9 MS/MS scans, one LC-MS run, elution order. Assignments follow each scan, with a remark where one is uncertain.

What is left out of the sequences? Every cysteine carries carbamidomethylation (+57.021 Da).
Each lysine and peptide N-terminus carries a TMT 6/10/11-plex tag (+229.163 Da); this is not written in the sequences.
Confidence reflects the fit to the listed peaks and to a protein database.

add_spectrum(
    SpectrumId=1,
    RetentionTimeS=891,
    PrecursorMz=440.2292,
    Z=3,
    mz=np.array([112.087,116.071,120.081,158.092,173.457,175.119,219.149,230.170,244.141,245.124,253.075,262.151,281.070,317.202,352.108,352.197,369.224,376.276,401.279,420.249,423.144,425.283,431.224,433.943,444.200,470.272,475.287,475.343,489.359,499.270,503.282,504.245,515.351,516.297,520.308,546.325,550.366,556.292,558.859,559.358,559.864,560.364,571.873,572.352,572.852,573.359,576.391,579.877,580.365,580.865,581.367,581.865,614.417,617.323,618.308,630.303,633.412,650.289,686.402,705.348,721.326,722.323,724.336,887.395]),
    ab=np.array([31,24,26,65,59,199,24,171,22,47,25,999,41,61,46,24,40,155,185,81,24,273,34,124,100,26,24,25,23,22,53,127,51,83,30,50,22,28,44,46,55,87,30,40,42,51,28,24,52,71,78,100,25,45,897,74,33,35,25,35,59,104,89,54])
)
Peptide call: CNLACTPPR isolated at M+1
Posterior probability: 0.80
Annotation:
m/z 112.087: imm(R-NH3)
m/z 158.092: y1-NH3
m/z 175.119: y1
m/z 230.170: cleaved tag
m/z 352.197: y3-NH3
m/z 369.224: y3
m/z 470.272: y4
m/z 504.245: b2
m/z 617.323: b3
m/z 630.303: y5

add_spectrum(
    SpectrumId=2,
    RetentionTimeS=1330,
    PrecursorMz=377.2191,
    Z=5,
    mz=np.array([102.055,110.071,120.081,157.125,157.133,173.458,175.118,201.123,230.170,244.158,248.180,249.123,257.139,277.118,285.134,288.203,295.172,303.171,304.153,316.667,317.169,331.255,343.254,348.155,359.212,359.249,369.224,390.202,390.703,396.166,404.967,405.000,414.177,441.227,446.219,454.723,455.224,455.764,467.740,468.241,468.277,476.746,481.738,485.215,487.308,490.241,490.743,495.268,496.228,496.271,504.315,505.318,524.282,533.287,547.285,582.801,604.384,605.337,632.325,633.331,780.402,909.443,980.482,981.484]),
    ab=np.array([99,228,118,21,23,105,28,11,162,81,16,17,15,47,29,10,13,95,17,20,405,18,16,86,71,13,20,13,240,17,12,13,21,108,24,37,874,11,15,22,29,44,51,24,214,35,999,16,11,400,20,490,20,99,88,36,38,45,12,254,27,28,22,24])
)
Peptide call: EHHFEAIALVEK isolated at M+1
Posterior probability: 0.99
Intensity explained: 86% | Organism: Homo sapiens
Annotation:
m/z 102.055: imm(E)
m/z 110.071: imm(H)
m/z 120.081: imm(F)
m/z 230.170: cleaved tag
m/z 244.158: y2-H2O(2+)
m/z 249.123: internal FE-CO
m/z 257.139: internal HF-CO
m/z 277.118: internal FE
m/z 285.134: internal HF
m/z 317.169: b3(2+)
m/z 348.155: internal FEA
m/z 359.212: b1
m/z 359.249: y1-NH3
m/z 390.703: b4(2+)
m/z 396.166: internal HFE-H2O
m/z 414.177: internal HFE
m/z 446.219: b5-H2O(2+)
m/z 455.224: b5(2+)
m/z 468.277: a2
m/z 481.738: b6-H2O(2+)
m/z 485.215: internal HFEA
m/z 487.308: y2-H2O
m/z 490.743: b6(2+)
m/z 496.271: b2
m/z 505.318: y2
m/z 547.285: b7(2+)
m/z 582.801: b8(2+)
m/z 604.384: y3
m/z 605.337: a3
m/z 633.331: b3
m/z 780.402: b4
m/z 909.443: b5
m/z 980.482: b6
m/z 981.484: b6+i

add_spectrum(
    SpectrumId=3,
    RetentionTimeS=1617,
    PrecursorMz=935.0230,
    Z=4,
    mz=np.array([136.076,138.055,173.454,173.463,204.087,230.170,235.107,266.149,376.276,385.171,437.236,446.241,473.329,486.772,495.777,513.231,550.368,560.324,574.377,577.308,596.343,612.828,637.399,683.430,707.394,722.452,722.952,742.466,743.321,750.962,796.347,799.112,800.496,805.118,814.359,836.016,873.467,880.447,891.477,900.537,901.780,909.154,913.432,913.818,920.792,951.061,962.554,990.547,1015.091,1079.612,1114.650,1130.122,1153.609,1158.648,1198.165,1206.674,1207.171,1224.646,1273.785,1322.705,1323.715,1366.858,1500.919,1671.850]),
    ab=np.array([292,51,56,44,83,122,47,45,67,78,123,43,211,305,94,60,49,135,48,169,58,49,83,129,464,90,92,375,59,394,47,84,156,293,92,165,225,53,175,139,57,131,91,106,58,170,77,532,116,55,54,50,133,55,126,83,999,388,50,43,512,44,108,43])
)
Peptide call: TTQFPSVYAVPGTEQTEAVGGLSSKPATPK isolated at M+1
Posterior probability: 0.90
Intensity explained: 75% | Organism: Homo sapiens
Annotation:
m/z 136.076: imm(Y)
m/z 230.170: cleaved tag
m/z 235.107: internal YA
m/z 376.276: y1
m/z 385.171: internal PGTE
m/z 473.329: y2
m/z 513.231: internal PGTEQ
m/z 550.368: y6(2+)
m/z 560.324: b3
m/z 574.377: y3
m/z 637.399: y8(2+)
m/z 707.394: b4
m/z 722.452: y10(2+)
m/z 722.952: y10(2+)+i
m/z 742.466: y5
m/z 750.962: y11(2+)
m/z 800.496: y12(2+)
m/z 805.118: y20(3+)
m/z 836.016: y13(2+)
m/z 873.467: b6-H2O
m/z 891.477: b6
m/z 900.537: y14(2+)
m/z 951.061: y15(2+)
m/z 962.554: a7
m/z 990.547: b7
m/z 1015.091: y16(2+)
m/z 1079.612: y17(2+)
m/z 1153.609: b8
m/z 1158.648: y19(2+)
m/z 1198.165: y20-H2O(2+)
m/z 1207.171: y20(2+)
m/z 1224.646: b9
m/z 1273.785: y8
m/z 1323.715: b10
m/z 1500.919: y11

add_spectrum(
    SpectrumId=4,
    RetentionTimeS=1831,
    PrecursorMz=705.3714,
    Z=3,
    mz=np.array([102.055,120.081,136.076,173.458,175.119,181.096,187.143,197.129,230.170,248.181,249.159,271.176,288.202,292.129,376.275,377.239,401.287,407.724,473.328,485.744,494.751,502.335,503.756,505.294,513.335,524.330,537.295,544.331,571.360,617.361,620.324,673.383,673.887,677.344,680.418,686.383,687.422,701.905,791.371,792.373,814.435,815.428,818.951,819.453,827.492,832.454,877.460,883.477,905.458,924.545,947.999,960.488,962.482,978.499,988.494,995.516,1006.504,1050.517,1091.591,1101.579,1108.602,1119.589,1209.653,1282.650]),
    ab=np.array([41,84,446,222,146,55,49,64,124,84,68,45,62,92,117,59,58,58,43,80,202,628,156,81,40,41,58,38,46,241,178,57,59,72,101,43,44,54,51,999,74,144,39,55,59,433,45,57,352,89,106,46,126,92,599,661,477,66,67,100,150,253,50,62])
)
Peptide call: FQDGDLTLYQSN(+0.98)TILR
Posterior probability: 0.99
Intensity explained: 73% | Organism: Homo sapiens
Annotation:
m/z 120.081: imm(F)
m/z 136.076: imm(Y)
m/z 175.119: y1
m/z 230.170: cleaved tag
m/z 271.176: y2-NH3
m/z 288.202: y2
m/z 292.129: internal YQ
m/z 377.239: b1
m/z 401.287: y3
m/z 407.724: y7-H2O(2+)
m/z 502.335: y4
m/z 505.294: b2
m/z 617.361: y5
m/z 620.324: b3
m/z 677.344: b4
m/z 686.383: y6-H2O
m/z 792.373: b5
m/z 814.435: y7-H2O
m/z 815.428: y7-NH3
m/z 832.454: y7
m/z 877.460: a6
m/z 905.458: b6
m/z 988.494: b7-H2O
m/z 995.516: y8
m/z 1006.504: b7
m/z 1091.591: a8
m/z 1101.579: b8-H2O
m/z 1108.602: y9
m/z 1119.589: b8
m/z 1209.653: y10
m/z 1282.650: b9

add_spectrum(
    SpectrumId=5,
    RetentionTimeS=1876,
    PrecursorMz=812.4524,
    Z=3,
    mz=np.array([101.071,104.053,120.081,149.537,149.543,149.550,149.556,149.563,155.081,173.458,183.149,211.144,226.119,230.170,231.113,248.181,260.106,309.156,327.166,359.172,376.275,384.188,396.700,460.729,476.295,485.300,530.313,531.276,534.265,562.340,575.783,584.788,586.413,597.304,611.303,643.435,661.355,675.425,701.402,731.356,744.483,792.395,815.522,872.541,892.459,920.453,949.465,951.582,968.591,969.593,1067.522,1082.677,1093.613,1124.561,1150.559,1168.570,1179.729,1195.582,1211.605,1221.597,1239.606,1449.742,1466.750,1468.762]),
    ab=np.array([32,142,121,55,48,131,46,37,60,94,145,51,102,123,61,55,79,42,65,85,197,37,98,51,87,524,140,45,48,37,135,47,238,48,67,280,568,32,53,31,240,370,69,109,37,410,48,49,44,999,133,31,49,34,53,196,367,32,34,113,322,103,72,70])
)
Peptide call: TAGAMMQFTAP(+15.99)IPGATGPIK isolated at M+1
Posterior probability: 0.90
Intensity explained: 74% | Organism: Homo sapiens
Annotation:
m/z 101.071: imm(Q)
m/z 104.053: imm(M)
m/z 120.081: imm(F)
m/z 155.081: internal PG
m/z 183.149: internal IP-CO
m/z 211.144: internal IP
m/z 226.119: internal PGA
m/z 230.170: cleaved tag
m/z 260.106: internal MQ
m/z 327.166: internal PGAT
m/z 376.275: y1
m/z 384.188: internal PGATG
m/z 476.295: y8-H2O(2+)
m/z 485.300: y8(2+)
m/z 530.313: b4
m/z 586.413: y3
m/z 643.435: y4
m/z 661.355: b5
m/z 744.483: y5
m/z 792.395: b6
m/z 815.522: y6
m/z 872.541: y7
m/z 892.459: a7
m/z 920.453: b7
m/z 951.582: y8-H2O
m/z 969.593: y8
m/z 1067.522: b8
m/z 1082.677: y9
m/z 1150.559: b9-H2O
m/z 1168.570: b9
m/z 1211.605: a10
m/z 1221.597: b10-H2O
m/z 1239.606: b10

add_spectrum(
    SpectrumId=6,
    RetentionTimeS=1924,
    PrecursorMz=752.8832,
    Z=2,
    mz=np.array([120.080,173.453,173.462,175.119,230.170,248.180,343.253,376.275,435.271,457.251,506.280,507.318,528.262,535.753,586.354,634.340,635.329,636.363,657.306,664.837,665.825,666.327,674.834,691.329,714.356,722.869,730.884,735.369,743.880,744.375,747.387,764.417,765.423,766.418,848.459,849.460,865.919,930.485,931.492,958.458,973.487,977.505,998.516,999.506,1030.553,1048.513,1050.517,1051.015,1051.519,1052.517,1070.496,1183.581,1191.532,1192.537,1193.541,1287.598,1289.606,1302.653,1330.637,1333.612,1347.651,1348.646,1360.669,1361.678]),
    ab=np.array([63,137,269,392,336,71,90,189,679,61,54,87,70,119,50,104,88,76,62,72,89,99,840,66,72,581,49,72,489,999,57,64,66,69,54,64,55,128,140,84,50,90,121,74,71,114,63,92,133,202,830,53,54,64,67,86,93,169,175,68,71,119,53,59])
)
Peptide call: FEELNADLFR, carrying a sodium ion in place of a proton (+21.982 Da) at an undetermined site
Posterior probability: 0.90
Annotation:
m/z 120.080: imm(F)
m/z 175.119: y1
m/z 230.170: cleaved tag
m/z 435.271: y3
m/z 528.262: b2
m/z 657.306: b3
m/z 743.880: precursor-H2O(2+)
m/z 744.375: precursor-NH3(2+)
m/z 848.459: y7
m/z 977.505: y8
m/z 1070.496: b7
m/z 1183.581: b8
m/z 1302.653: a9
m/z 1330.637: b9

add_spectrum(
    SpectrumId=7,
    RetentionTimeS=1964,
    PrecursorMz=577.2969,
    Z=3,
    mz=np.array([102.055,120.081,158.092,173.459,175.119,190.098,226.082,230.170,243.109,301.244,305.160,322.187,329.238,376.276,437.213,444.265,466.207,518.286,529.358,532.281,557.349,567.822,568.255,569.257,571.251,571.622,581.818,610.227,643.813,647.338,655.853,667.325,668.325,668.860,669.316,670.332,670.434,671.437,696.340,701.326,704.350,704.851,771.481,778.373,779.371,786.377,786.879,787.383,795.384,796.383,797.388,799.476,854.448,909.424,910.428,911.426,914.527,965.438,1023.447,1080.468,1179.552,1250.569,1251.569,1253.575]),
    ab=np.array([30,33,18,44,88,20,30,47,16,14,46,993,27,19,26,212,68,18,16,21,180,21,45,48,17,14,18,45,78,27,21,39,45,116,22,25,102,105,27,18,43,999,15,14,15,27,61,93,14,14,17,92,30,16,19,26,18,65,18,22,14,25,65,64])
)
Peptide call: VDIIENQVMDFR, carrying a sodium ion in place of a proton (+21.982 Da) at an undetermined site
Posterior probability: 0.90
Organism: Homo sapiens
Annotation:
m/z 120.081: imm(F)
m/z 158.092: y1-NH3
m/z 175.119: y1
m/z 230.170: cleaved tag
m/z 243.109: internal NQ
m/z 301.244: a1
m/z 305.160: y2-NH3
m/z 322.187: y2
m/z 329.238: b1
m/z 437.213: y3
m/z 444.265: b2
m/z 529.358: a3
m/z 557.349: b3
m/z 568.255: y4
m/z 571.622: precursor-NH3(3+)
m/z 643.813: y10(2+)
m/z 667.325: y5
m/z 670.434: b4
m/z 701.326: y11(2+)
m/z 795.384: y6
m/z 909.424: y7

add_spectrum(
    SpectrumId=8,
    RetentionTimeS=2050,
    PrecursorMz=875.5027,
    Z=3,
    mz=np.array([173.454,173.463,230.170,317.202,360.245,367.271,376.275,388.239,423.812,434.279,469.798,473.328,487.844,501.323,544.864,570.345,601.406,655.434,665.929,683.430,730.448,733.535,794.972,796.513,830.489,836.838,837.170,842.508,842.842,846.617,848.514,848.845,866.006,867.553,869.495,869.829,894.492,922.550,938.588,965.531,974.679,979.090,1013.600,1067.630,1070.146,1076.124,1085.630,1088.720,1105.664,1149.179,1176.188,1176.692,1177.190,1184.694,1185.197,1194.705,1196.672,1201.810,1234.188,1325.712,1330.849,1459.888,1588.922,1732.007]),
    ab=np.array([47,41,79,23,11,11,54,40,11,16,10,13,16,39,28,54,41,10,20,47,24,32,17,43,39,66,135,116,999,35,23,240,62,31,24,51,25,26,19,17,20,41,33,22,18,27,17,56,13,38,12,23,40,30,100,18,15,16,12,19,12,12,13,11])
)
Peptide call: SAIS(+79.97)LLAAEEEINQLKK
Posterior probability: 0.99
Intensity explained: 69% | Organism: Homo sapiens
Annotation:
m/z 230.170: cleaved tag
m/z 317.202: b1
m/z 360.245: a2
m/z 367.271: y2(2+)
m/z 376.275: y1
m/z 388.239: b2
m/z 423.812: y3(2+)
m/z 473.328: a3
m/z 487.844: y4(2+)
m/z 501.323: b3
m/z 544.864: y5(2+)
m/z 570.345: b4-H3PO4
m/z 601.406: y6(2+)
m/z 665.929: y7(2+)
m/z 683.430: b5-H3PO4
m/z 730.448: y8(2+)
m/z 733.535: y2
m/z 794.972: y9(2+)
m/z 796.513: b6-H3PO4
m/z 830.489: y10(2+)
m/z 842.842: precursor-H3PO4(3+)
m/z 846.617: y3
m/z 866.006: y11(2+)
m/z 867.553: b7-H3PO4
m/z 869.495: precursor-H2O(3+)
m/z 869.829: precursor-NH3(3+)
m/z 894.492: b6
m/z 922.550: y12(2+)
m/z 938.588: b8-H3PO4
m/z 965.531: b7
m/z 974.679: y4
m/z 979.090: y13(2+)
m/z 1013.600: y14-H3PO4(2+)
m/z 1067.630: b9-H3PO4
m/z 1070.146: y15-H3PO4(2+)
m/z 1076.124: b16-H3PO4(2+)
m/z 1088.720: y5
m/z 1105.664: y16-H3PO4(2+)
m/z 1196.672: b10-H3PO4
m/z 1201.810: y6
m/z 1325.712: b11-H3PO4
m/z 1330.849: y7
m/z 1459.888: y8
m/z 1588.922: y9

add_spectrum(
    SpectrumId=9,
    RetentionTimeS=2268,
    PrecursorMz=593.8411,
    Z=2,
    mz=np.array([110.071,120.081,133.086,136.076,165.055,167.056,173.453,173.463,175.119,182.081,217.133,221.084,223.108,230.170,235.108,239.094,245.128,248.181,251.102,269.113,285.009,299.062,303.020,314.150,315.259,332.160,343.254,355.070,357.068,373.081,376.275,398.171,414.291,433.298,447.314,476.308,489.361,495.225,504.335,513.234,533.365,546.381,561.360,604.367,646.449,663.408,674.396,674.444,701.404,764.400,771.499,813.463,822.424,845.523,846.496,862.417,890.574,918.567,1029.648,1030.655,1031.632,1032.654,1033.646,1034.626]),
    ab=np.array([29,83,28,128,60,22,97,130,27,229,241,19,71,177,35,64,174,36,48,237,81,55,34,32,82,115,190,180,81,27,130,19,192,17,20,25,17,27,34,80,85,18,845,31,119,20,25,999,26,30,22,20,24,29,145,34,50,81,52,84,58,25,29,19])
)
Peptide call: IAFIPFSY
Posterior probability: 0.99
Intensity explained: 69% | Organism: Homo sapiens | Peptide ends: one end was not made by the enzyme
Annotation:
m/z 120.081: imm(F)
m/z 136.076: imm(Y)
m/z 182.081: y1
m/z 217.133: internal PF-CO
m/z 230.170: cleaved tag
m/z 235.108: internal FS
m/z 245.128: internal PF
m/z 251.102: y2-H2O
m/z 269.113: y2
m/z 314.150: internal PFS-H2O
m/z 315.259: a1
m/z 332.160: internal PFS
m/z 343.254: b1
m/z 398.171: y3-H2O
m/z 414.291: b2
m/z 495.225: y4-H2O
m/z 513.234: y4
m/z 533.365: a3
m/z 561.360: b3
m/z 646.449: a4
m/z 674.444: b4
m/z 771.499: b5
m/z 890.574: a6
m/z 918.567: b6

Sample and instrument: The sample was sourced from Homo sapiens. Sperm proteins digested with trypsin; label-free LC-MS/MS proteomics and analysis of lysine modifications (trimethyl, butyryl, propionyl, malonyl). Recorded for this sample: material: sperm from semen; clinical group: normal. Digestion enzyme: trypsin. Peptides were fragmented with HCD and the spectra were recorded on Orbitrap Fusion.